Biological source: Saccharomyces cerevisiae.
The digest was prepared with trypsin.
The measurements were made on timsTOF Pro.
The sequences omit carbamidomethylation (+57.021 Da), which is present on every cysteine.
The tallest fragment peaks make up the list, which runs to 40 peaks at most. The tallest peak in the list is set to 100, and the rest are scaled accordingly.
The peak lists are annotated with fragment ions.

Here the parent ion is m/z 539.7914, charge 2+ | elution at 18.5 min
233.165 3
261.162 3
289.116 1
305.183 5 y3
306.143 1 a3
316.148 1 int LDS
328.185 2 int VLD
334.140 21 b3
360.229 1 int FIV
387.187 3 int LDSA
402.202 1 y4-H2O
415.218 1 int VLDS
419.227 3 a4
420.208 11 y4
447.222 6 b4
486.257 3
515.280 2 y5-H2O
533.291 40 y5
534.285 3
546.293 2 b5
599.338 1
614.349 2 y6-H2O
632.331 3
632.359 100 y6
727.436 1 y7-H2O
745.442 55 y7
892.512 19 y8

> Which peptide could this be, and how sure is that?
DAFIVLDSAK (very strong, 99%)

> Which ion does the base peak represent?
The identity of the m/z 632.359 peak is y6: the last 6 residues (VLDSAK), charge 1+.

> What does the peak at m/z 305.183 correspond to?
Peak at m/z 305.183, assigned y3: the last 3 residues (SAK), charge 1+.